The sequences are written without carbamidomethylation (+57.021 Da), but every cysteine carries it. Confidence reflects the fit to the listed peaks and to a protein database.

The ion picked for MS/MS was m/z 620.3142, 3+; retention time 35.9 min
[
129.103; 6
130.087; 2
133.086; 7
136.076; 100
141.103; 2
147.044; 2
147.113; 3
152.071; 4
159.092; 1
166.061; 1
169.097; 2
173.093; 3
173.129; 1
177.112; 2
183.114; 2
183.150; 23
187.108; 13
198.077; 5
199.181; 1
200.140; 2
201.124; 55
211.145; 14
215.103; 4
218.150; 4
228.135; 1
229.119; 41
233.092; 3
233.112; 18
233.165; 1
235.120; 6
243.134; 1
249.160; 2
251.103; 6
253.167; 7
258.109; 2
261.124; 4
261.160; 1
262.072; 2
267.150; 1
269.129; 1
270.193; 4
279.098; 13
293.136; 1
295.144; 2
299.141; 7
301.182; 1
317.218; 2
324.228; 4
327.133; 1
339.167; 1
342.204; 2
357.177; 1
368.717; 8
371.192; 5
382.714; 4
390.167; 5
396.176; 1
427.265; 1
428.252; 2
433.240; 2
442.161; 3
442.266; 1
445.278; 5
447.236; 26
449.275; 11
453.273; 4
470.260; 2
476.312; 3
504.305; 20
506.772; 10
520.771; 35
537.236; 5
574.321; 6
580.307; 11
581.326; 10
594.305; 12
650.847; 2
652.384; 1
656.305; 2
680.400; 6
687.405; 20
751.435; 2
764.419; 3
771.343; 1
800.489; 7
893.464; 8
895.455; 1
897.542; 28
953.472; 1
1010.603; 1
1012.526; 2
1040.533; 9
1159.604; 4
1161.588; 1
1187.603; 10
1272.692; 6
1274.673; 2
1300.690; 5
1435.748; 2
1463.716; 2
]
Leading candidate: LRPHPYEFFLYYDV
Estimated confidence: firm
Mods: none
Molecular formula: C93H123N19O22
Calculated mass: 1857.9090 Da
Source protein: Glutamine synthetase (glnA, A0A0K2G9R8)
Location: 456-469
Protein's organism: Nitrospira moscoviensis
Neutral mass: 1857.921 Da
Residues the ladder does not order: L1-R2, P3-H4, D13-V14
Fragment annotation:
- immonium Y, 136.076
- y2-H2O, 215.103
- y2, 233.112
- b2-NH3, 253.167
- b2, 270.193
- b5 2+, 301.182
- b6 2+, 382.714
- internal PYE, 390.167
- y3, 396.176
- internal YYD, 442.161
- b7 2+, 447.236
- a4, 476.312
- b4, 504.305
- b8 2+, 520.771
- internal PYEF, 537.236
- b9 2+, 594.305
- b10 2+, 650.847
- b6, 764.419
- internal PHPYEF, 771.343
- b7, 893.464
- b8, 1040.533
- a9, 1159.604
- b9, 1187.603
- a10, 1272.692
- b10, 1300.690
Looks chimeric with: DLLPILEQVAK (2+), giving y1 147.113, y2 218.150, b2 229.119, y3 317.218, b3 342.204, y4 445.278, y5 574.321, y6 687.405, y7 800.489, y8 897.542

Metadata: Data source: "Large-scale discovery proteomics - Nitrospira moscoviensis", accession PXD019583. Sample species: Nitrospira moscoviensis. Conditions of this sample: strain: M-1; genome: NZ_CP011801.1; material: cells; medium: NOB mineral salts medium with nitrite; setting: membrane bioreactor, steady state; extract: membrane protein fraction (DDM solubilised). Enzyme used for proteolysis: trypsin. The measurements were made on Q Exactive.